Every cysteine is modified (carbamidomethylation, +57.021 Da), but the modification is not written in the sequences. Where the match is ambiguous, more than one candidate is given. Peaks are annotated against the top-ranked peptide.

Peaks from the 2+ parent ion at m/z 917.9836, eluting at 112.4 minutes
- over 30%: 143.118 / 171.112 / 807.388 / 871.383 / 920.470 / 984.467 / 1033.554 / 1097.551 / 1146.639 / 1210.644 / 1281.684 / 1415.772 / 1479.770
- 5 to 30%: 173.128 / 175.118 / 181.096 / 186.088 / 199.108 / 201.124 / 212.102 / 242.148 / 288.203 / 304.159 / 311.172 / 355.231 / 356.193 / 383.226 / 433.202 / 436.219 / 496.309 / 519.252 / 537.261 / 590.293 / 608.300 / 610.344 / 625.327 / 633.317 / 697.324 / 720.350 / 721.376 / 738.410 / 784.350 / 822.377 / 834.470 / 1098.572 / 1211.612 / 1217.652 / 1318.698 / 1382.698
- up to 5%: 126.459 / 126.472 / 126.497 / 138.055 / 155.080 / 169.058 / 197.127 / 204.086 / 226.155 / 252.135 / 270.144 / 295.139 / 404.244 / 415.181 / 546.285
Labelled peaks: y1 at 175.118 | y2 at 288.203 | y5 at 697.324 | y6 at 784.350 | y7 at 871.383 | y8 at 984.467 | y9 at 1097.551 | y10 at 1210.644 | y11 at 1281.684 | y13 at 1479.770 | b2 at 171.112 | b3 at 242.148 | b4 at 356.193 | b7 at 625.327 | b8 at 738.410 | y5-CH4SO at 633.317 | y6-CH4SO at 720.350 | y7-CH4SO at 807.388 | y8-CH4SO at 920.470 | y9-CH4SO at 1033.554 | y10-CH4SO at 1146.639 | y13-CH4SO at 1415.772 | b5-NH3 at 436.219 | b6-NH3 at 537.261 | b7-NH3 at 608.300 | b9-NH3 at 834.470 | a2 at 143.118 | internal LS-CO at 173.128 | internal PT-H2O at 181.096 | internal AN at 186.088 | internal PT at 199.108 | internal LS at 201.124 | internal NP at 212.102 | internal PTA-H2O at 252.135 | internal PTA at 270.144 | internal PTAL at 383.226 | internal PTALL at 496.309
Possible identities:
  GLANPTALLLSSMMM(ox)LR	0.35
  GLANPTALLLSSMM(ox)MLR	0.35
  GLANPTALLLSSM(ox)MMLR	0.30
The doubt is over which residue is modified.
Protein match: Isocitrate dehydrogenase [NAD] subunit 2, mitochondrial (SMACR_00855, A0A8S9A8N9)
Measured neutral mass: 1833.953 Da

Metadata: Sample origin: Sordaria macrospora. Protein cleavage by trypsin.